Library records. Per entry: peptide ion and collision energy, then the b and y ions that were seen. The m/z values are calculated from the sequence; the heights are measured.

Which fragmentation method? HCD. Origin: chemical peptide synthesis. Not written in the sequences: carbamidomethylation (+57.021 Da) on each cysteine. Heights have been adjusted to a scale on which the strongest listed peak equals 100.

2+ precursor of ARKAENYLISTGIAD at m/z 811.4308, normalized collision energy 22
mz: 709.394, int: 100 (b13++)
mz: 744.912, int: 84 (b14++)
mz: 652.852, int: 59 (b12++)
mz: 1059.595, int: 38 (b9)
mz: 563.267, int: 27 (y6)
mz: 946.510, int: 12 (b8)
mz: 476.235, int: 10 (y5)
mz: 1146.627, int: 8 (b10)
mz: 624.341, int: 8 (b11++)
mz: 205.082, int: 7 (y2)
mz: 676.351, int: 7 (y7)
mz: 833.426, int: 6 (b7)
mz: 530.301, int: 5 (b9++)
mz: 375.187, int: 5 (y4)
mz: 1304.696, int: 5 (b12)
mz: 789.435, int: 5 (y8)
mz: 670.363, int: 4 (b6)
mz: 1247.674, int: 3 (b11)
mz: 318.166, int: 3 (y3)
mz: 556.320, int: 3 (b5)
mz: 573.817, int: 3 (b10++)
mz: 1417.780, int: 2 (b13)
mz: 473.759, int: 1 (b8++)
mz: 228.146, int: 1 (b2)
mz: 356.240, int: 1 (b3)
mz: 952.499, int: 1 (y9)
mz: 427.278, int: 1 (b4)

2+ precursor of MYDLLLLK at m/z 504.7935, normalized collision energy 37
mz: 260.197, int: 100 (y2)
mz: 714.476, int: 80 (y6)
mz: 373.281, int: 75 (y3)
mz: 147.113, int: 74 (y1)
mz: 877.539, int: 50 (y7)
mz: 599.449, int: 40 (y5)
mz: 486.365, int: 38 (y4)
mz: 410.138, int: 31 (b3)
mz: 295.111, int: 13 (b2)
mz: 523.222, int: 6 (b4)
mz: 636.306, int: 3 (b5)

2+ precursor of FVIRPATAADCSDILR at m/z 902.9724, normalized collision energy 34
mz: 1289.615, int: 100 (y12)
mz: 1289.631, int: 100 (b12)
mz: 763.377, int: 82 (y6)
mz: 1404.658, int: 79 (b13)
mz: 401.287, int: 77 (y3)
mz: 175.119, int: 75 (y1)
mz: 1042.568, int: 68 (b10)
mz: 516.329, int: 50 (b4)
mz: 247.144, int: 45 (b2)
mz: 1121.526, int: 16 (y10)
mz: 878.404, int: 11 (y7)
mz: 1020.478, int: 11 (y9)
mz: 785.467, int: 10 (b7)
mz: 949.441, int: 9 (y8)
mz: 1630.826, int: 8 (b15)
mz: 723.362, int: 8 (y13++)
mz: 1517.742, int: 7 (b14)
mz: 288.203, int: 7 (y2)
mz: 927.541, int: 7 (b9)

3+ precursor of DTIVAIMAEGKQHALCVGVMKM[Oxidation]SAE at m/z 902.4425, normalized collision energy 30
mz: 330.166, int: 100 (b3)
mz: 500.271, int: 75 (b5)
mz: 429.234, int: 72 (b4)
mz: 1139.047, int: 67 (y21++)
mz: 1046.986, int: 57 (y19++)
mz: 1103.528, int: 52 (y20++)
mz: 217.082, int: 47 (b2)
mz: 881.426, int: 37 (y16++)
mz: 1188.581, int: 35 (y22++)
mz: 981.466, int: 34 (y18++)
mz: 613.356, int: 30 (b6)
mz: 868.390, int: 25 (y8)
mz: 712.300, int: 23 (y6)
mz: 733.377, int: 17 (b14++)
mz: 581.260, int: 16 (y5)
mz: 148.060, int: 16 (y1)
mz: 967.459, int: 15 (y9)
mz: 697.858, int: 14 (b13++)
mz: 1127.489, int: 14 (y10)
mz: 945.947, int: 12 (y17++)
mz: 744.396, int: 11 (b7)
mz: 1240.573, int: 11 (y11)
mz: 453.165, int: 7 (y4)
mz: 219.098, int: 6 (y2)
mz: 1245.123, int: 6 (y23++)
mz: 724.838, int: 5 (y13++)
mz: 815.433, int: 4 (b8)

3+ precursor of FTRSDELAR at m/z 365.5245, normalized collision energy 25
mz: 474.249, int: 100 (y8++)
mz: 246.156, int: 18 (y2)
mz: 423.725, int: 17 (y7++)
mz: 359.240, int: 14 (y3)
mz: 736.326, int: 9 (b6)
mz: 607.283, int: 6 (b5)
mz: 488.283, int: 6 (y4)
mz: 175.119, int: 6 (y1)
mz: 304.145, int: 3 (b5++)
mz: 690.342, int: 2 (y6)
mz: 368.667, int: 2 (b6++)
mz: 180.124, int: 2 (y3++)
mz: 603.310, int: 1 (y5)
mz: 249.123, int: 1 (b2)
mz: 492.257, int: 1 (b4)
mz: 405.224, int: 1 (b3)
mz: 203.116, int: 1 (b3++)
mz: 246.632, int: 1 (b4++)
mz: 849.410, int: 1 (b7)

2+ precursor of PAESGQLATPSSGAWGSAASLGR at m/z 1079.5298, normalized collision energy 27
mz: 1303.639, int: 100 (y14)
mz: 1404.687, int: 41 (y15)
mz: 855.421, int: 31 (b9)
mz: 1475.724, int: 28 (y16)
mz: 683.336, int: 25 (b7)
mz: 570.252, int: 23 (b6)
mz: 754.373, int: 22 (b8)
mz: 298.140, int: 17 (b3)
mz: 1588.808, int: 12 (y17)
mz: 718.384, int: 11 (y8)
mz: 904.464, int: 10 (y9)
mz: 432.257, int: 9 (y4)
mz: 385.172, int: 9 (b4)
mz: 1032.522, int: 7 (y11)
mz: 1119.554, int: 6 (y12)
mz: 169.097, int: 6 (b2)
mz: 232.140, int: 5 (y2)
mz: 503.294, int: 5 (y5)
mz: 442.193, int: 4 (b5)
mz: 574.331, int: 4 (y6)
mz: 1206.586, int: 4 (y13)
mz: 345.224, int: 3 (y3)
mz: 661.363, int: 3 (y7)
mz: 1773.888, int: 3 (y19)
mz: 175.119, int: 3 (y1)
mz: 975.501, int: 3 (y10)
mz: 1039.505, int: 2 (b11)
mz: 1440.675, int: 2 (b15)
mz: 1254.596, int: 2 (b14)
mz: 738.365, int: 2 (y16++)
mz: 1860.920, int: 2 (y20)
mz: 652.323, int: 1 (y14++)
mz: 1716.866, int: 1 (y18)
mz: 1126.537, int: 1 (b12)
mz: 702.847, int: 1 (y15++)

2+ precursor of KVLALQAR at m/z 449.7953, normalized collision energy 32
mz: 671.420, int: 100 (y6)
mz: 770.488, int: 40 (y7)
mz: 558.336, int: 30 (y5)
mz: 487.299, int: 11 (y4)
mz: 228.171, int: 5 (b2)
mz: 175.119, int: 5 (y1)
mz: 374.215, int: 4 (y3)
mz: 341.255, int: 2 (b3)
mz: 246.156, int: 1 (y2)
mz: 412.292, int: 1 (b4)

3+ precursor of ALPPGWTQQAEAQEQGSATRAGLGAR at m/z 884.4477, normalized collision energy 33
mz: 1185.581, int: 100 (y23++)
mz: 1015.504, int: 76 (y20++)
mz: 836.922, int: 67 (y17++)
mz: 964.980, int: 51 (y19++)
mz: 1137.055, int: 46 (y22++)
mz: 736.882, int: 46 (y15++)
mz: 900.951, int: 45 (y18++)
mz: 175.119, int: 35 (y1)
mz: 801.403, int: 34 (y16++)
mz: 1234.107, int: 27 (y24++)
mz: 572.813, int: 24 (y12++)
mz: 1108.544, int: 19 (y21++)
mz: 185.128, int: 15 (b2)
mz: 701.363, int: 14 (y14++)
mz: 637.334, int: 9 (y13++)
mz: 282.181, int: 8 (b3)
mz: 851.441, int: 7 (b8)
mz: 473.283, int: 6 (y5)
mz: 544.320, int: 5 (y6)
mz: 508.783, int: 5 (y11++)

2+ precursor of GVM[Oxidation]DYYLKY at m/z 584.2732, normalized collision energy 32
mz: 310.176, int: 100 (y2)
mz: 157.097, int: 63 (b2)
mz: 1011.449, int: 59 (y7)
mz: 182.081, int: 52 (y1)
mz: 423.260, int: 35 (y3)
mz: 864.414, int: 33 (y6)
mz: 586.324, int: 29 (y4)
mz: 304.133, int: 23 (b3)
mz: 749.387, int: 20 (y5)
mz: 419.159, int: 12 (b4)
mz: 506.228, int: 10 (y7++)
mz: 745.286, int: 8 (b6)